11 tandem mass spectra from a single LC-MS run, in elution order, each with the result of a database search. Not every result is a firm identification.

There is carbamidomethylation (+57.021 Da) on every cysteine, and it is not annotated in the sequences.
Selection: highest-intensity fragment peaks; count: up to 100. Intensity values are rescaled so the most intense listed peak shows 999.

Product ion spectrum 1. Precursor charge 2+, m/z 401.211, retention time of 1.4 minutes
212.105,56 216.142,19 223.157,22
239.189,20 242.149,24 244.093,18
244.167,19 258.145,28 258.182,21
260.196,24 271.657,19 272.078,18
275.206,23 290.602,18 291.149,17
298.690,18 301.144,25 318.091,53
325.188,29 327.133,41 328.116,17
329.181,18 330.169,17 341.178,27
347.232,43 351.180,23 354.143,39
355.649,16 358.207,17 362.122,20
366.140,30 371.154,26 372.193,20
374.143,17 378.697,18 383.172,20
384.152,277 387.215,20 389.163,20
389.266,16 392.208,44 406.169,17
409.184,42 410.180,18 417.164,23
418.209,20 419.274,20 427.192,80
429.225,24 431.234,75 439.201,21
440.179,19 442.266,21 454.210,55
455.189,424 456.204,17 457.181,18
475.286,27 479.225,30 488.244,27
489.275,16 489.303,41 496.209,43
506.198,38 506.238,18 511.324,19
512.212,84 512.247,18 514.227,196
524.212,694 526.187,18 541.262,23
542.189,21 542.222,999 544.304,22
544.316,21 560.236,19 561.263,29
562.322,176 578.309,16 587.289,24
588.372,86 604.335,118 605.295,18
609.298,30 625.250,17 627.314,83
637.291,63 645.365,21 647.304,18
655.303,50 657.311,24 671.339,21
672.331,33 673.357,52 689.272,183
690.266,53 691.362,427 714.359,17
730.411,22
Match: (pyro)-QQSGASIK, very weak, 25%
Ions assigned: a2 at 212.105, y2 at 260.196, b3 at 327.133, internal-GASI at 329.181, y3 at 347.232, b4-H2O at 366.140, b4 at 384.152, prec-H2O++ at 392.208, a5 at 427.192, b5 at 455.189, y5 at 475.286, a6 at 514.227, b6-H2O at 524.212, b6 at 542.222, y6-H2O at 544.304, y6 at 562.322, a7 at 627.314, b7-H2O at 637.291, b7 at 655.303, y7-NH3 at 673.357

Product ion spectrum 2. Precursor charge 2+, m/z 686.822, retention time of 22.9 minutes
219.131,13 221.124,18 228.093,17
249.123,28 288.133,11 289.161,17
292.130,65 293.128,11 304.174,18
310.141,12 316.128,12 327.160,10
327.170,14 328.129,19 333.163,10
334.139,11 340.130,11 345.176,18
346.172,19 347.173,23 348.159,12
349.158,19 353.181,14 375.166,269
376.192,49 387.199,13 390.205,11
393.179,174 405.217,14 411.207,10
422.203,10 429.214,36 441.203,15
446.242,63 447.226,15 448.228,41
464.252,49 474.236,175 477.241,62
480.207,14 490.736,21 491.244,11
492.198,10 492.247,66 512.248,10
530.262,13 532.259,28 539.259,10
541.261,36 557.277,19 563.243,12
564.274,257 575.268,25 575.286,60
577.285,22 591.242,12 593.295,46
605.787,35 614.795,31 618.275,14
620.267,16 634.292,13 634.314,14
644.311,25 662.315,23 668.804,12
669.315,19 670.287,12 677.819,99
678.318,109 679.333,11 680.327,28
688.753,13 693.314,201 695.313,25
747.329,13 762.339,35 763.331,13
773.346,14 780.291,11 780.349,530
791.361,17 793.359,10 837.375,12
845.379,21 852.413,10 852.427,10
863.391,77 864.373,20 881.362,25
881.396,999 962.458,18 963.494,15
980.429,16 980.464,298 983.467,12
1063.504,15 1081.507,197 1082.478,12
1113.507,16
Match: not identified

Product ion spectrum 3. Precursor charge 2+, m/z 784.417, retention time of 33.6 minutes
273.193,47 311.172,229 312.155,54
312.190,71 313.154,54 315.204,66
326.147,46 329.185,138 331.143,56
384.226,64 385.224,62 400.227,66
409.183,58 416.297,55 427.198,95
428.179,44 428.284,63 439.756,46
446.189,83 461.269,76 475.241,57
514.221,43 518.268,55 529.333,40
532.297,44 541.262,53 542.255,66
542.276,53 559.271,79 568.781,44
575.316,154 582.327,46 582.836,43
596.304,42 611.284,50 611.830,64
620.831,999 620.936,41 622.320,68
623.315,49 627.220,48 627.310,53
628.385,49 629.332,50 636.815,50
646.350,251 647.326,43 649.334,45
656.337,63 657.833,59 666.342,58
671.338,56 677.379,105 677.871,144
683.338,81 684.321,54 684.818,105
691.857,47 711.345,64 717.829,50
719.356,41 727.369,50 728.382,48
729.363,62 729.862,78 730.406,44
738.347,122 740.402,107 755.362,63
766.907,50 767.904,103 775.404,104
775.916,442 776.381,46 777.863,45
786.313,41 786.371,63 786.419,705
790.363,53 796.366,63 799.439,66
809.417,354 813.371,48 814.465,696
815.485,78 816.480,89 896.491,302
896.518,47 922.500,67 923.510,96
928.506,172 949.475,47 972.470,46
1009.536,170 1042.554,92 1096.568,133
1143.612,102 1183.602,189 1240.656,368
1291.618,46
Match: unknown

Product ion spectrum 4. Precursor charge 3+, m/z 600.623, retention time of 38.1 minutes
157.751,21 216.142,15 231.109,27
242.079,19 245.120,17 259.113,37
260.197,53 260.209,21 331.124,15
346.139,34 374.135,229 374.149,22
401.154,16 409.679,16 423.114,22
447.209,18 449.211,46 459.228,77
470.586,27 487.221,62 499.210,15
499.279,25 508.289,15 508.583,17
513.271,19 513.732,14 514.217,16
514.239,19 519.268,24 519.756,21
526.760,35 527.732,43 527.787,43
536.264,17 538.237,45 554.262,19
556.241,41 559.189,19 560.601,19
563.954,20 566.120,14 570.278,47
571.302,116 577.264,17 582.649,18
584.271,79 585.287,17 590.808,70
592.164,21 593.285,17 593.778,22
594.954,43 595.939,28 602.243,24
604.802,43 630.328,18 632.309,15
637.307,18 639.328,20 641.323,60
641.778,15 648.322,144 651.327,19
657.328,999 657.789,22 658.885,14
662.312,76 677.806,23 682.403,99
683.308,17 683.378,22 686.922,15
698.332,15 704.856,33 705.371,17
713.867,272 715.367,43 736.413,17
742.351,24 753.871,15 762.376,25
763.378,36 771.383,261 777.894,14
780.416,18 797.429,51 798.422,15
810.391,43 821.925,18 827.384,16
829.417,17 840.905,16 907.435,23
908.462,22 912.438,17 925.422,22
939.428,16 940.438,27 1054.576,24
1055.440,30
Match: unknown

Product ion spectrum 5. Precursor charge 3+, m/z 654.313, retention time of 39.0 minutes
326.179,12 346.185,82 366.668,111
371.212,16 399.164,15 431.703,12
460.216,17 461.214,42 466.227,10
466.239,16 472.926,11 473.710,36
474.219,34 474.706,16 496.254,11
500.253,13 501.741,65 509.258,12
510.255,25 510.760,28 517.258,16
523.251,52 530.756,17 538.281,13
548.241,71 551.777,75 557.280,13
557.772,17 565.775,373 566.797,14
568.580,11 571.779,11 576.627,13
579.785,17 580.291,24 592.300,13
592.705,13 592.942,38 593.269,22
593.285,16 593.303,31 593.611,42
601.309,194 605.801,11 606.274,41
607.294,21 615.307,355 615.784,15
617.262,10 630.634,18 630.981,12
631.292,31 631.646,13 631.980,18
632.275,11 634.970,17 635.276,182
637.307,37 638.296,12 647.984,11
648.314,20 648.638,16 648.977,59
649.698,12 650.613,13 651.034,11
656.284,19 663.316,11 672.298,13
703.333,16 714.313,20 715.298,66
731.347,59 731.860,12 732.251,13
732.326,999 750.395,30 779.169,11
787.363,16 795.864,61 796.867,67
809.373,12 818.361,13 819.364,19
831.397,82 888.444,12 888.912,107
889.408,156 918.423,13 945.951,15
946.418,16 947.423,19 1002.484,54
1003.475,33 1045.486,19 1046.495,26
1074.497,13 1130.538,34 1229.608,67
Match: no peptide assigned

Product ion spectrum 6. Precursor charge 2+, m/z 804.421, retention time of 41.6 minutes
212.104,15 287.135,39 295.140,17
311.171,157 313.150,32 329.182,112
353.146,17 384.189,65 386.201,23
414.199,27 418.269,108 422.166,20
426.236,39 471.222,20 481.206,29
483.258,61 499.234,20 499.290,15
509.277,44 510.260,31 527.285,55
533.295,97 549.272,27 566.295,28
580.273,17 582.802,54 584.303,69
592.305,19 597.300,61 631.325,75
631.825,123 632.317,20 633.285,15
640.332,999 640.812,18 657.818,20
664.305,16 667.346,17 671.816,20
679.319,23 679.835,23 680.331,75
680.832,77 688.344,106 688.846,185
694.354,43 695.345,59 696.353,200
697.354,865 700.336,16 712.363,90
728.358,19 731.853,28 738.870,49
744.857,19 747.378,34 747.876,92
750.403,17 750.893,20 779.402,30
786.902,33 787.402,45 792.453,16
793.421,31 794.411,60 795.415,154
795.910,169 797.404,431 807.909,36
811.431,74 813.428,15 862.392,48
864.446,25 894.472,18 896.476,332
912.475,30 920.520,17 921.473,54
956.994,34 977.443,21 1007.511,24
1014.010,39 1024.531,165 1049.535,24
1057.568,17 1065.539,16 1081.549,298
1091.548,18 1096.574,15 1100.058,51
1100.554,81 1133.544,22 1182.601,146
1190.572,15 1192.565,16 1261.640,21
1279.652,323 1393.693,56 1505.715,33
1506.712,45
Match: unassigned

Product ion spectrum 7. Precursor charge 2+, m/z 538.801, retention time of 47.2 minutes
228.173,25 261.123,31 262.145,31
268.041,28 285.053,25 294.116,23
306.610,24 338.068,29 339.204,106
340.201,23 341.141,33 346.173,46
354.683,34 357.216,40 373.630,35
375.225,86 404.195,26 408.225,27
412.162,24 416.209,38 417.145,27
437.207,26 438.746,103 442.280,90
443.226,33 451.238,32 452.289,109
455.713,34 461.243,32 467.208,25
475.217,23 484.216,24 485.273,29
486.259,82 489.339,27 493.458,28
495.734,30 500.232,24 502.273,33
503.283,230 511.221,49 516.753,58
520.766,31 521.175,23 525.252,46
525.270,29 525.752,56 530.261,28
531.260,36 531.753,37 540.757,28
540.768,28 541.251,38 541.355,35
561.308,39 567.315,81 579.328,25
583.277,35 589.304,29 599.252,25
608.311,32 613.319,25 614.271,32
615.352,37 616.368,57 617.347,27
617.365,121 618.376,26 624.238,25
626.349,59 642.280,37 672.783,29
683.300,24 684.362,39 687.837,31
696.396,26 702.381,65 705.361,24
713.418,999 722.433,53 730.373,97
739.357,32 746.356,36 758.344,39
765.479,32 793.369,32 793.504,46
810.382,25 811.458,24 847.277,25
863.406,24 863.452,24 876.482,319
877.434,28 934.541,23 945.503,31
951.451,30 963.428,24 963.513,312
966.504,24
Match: LSYPLQIDK, very strong, 98%
Ions assigned: internal-YP at 261.123, y2 at 262.145, internal-PLQ at 339.204, b3-H2O at 346.173, y6++ at 357.216, y3 at 375.225, y7++ at 438.746, b4-H2O at 443.226, internal-PLQI at 452.289, b4 at 461.243, y4-H2O at 485.273, y4-NH3 at 486.259, y4 at 503.283, internal-PLQID at 567.315, y5 at 616.368, b6-H2O at 684.362, y6-NH3 at 696.396, b6 at 702.381, y6 at 713.418, y7 at 876.482, y8-H2O at 945.503, y8 at 963.513

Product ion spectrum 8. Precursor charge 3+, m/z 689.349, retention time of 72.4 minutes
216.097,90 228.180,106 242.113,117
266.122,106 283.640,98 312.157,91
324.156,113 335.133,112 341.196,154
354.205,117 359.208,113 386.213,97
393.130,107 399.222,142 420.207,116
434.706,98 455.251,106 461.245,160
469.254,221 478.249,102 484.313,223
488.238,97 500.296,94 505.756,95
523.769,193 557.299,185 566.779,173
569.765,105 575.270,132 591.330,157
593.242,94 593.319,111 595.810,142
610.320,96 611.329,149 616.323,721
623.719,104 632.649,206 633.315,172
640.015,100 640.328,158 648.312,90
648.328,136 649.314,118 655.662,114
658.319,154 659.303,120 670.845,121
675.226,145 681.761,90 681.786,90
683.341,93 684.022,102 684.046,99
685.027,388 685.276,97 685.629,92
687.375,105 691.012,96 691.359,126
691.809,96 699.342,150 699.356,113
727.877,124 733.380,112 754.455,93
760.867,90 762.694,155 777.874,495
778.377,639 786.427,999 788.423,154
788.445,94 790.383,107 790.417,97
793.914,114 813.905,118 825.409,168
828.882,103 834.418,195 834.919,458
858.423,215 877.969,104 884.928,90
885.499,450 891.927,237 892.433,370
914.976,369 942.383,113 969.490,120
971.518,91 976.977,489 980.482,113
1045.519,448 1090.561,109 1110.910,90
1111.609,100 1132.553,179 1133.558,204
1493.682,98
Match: no peptide assigned

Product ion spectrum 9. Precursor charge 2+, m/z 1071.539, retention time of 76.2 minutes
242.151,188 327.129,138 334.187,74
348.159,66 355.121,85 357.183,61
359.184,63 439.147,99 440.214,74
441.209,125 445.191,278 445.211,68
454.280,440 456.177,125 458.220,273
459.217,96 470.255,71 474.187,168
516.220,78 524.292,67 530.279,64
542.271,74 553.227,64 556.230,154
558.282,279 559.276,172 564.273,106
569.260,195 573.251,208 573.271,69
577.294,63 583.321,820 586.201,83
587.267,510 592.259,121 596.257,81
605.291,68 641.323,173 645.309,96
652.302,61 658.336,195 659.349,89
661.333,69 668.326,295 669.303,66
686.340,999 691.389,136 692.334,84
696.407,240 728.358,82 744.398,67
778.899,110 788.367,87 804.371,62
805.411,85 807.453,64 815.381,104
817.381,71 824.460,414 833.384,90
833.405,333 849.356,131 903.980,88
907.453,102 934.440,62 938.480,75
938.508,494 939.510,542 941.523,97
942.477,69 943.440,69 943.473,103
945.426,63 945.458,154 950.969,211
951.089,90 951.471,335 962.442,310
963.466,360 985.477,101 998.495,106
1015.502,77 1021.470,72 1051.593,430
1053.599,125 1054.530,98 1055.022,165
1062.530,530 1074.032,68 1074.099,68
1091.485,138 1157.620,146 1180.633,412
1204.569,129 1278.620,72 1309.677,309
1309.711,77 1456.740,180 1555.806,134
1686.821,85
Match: unidentified

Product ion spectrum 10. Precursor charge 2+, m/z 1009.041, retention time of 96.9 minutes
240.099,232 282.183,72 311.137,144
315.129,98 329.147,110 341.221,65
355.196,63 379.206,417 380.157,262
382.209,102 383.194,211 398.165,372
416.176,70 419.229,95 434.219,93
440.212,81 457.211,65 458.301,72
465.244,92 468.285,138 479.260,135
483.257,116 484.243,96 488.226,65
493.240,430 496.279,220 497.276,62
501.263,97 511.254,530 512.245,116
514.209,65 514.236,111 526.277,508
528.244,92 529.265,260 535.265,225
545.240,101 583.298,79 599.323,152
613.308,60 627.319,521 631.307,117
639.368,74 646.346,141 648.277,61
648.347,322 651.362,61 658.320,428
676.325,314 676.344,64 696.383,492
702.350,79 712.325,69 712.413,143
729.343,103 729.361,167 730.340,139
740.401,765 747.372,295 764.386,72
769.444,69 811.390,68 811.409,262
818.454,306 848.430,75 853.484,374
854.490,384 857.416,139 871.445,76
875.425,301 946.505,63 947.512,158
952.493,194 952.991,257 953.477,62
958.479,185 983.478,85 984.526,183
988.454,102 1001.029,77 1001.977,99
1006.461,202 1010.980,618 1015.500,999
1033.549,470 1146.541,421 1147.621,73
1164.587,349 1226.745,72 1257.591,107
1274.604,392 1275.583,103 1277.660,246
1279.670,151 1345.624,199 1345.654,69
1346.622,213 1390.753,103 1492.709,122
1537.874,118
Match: unassigned

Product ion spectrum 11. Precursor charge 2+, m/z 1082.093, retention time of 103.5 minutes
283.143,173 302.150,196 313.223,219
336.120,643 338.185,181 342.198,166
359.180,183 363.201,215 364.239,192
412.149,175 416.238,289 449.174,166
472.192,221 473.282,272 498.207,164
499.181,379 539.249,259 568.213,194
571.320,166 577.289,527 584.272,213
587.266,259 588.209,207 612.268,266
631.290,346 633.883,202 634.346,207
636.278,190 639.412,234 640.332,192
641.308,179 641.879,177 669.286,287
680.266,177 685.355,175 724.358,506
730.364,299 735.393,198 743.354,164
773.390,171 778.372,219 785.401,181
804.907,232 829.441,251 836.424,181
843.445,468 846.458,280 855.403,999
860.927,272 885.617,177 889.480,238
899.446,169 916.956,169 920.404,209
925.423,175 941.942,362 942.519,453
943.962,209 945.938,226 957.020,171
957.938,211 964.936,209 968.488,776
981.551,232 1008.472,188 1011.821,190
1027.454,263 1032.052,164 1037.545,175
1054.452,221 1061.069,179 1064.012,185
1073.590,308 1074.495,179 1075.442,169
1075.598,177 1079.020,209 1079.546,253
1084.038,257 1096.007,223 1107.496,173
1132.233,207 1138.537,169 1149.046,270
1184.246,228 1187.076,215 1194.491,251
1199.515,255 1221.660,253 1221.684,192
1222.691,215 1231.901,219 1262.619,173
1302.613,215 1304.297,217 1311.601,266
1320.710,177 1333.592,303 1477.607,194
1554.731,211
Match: not identified

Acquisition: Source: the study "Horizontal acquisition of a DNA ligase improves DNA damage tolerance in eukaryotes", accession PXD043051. Species sampled: Adineta vaga. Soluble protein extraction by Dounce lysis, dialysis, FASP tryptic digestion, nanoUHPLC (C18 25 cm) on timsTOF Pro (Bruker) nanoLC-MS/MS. The sample: material: whole animal soluble protein extract. The digestion used trypsin. Spectra from timsTOF Pro.